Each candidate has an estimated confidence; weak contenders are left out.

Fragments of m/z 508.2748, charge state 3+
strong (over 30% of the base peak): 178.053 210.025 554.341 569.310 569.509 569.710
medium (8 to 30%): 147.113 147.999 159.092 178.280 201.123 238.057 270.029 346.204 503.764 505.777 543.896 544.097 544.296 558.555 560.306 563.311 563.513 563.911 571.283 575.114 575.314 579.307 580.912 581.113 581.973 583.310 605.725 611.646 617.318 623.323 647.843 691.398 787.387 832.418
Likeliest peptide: NRALVHWELQEK (high, 90%)
Calculated mass: 1521.8052 Da
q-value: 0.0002
Neutral mass: 1521.803 Da
Order not fixed by the main ion series: N1-V5, W7-E8, Q10-E11
Assignments: 147.11 = y1 | 159.09 = imm. W | 346.20 = b6^2+ | 503.76 = b8^2+ | 554.34 = b5 | 560.31 = b9^2+ | 691.40 = b6 | 832.42 = y6

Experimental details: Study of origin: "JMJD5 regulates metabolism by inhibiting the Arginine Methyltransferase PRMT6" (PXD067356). Species in the dataset: Homo sapiens and Mus musculus. Experimental condition: genotype: JMJD5 wild type. Enzyme: trypsin. Fragmentation was carried out by HCD, with Orbitrap Fusion Lumos as the instrument.